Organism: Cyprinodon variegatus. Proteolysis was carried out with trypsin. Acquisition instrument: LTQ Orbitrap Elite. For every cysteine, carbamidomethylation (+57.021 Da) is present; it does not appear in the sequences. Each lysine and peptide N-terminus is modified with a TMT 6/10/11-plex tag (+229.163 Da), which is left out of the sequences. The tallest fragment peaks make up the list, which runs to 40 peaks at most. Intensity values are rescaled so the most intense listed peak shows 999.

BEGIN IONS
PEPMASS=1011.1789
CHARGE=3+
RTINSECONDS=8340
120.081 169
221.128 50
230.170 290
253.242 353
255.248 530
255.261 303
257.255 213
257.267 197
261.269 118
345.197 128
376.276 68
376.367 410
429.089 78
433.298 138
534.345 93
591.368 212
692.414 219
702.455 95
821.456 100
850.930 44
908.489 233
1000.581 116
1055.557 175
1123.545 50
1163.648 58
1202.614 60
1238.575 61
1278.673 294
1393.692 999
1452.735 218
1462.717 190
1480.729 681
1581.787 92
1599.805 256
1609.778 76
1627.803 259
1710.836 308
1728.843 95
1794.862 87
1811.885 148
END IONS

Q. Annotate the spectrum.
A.
376.276 → y1 +K
433.298 → y2 +G
534.345 → y3 +T
591.368 → y4 +G
692.414 → y5 +T
821.456 → y6 +E
908.489 → y7 +S
1055.557 → y8 +F
345.197 → b1 +D
702.455 → b2 +K
1000.581 → b6
1163.648 → b7 +Y
1278.673 → b8 +D
1393.692 → b9 +D
1480.729 → b10 +S
1627.803 → b11 +F
1728.843 → b12 +T
1462.717 → b10-H2O
1609.778 → b11-H2O
1710.836 → b12-H2O
1811.885 → b13-H2O
1452.735 → a10
1599.805 → a11
120.081 → immonium F
230.170 → cleaved tag

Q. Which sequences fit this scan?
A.
- DKPSGGYDDSFTTFFSETGTGK - 0.99

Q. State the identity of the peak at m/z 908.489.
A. The identity of the m/z 908.489 peak is y7: the last 7 residues (SETGTGK), charge 1+.

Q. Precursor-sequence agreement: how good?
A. m/z (calc) = 1011.1762; error = +2.7 ppm.

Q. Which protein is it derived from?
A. Tubulin alpha chain (A0A3Q2E6D1), residues 39 to 60.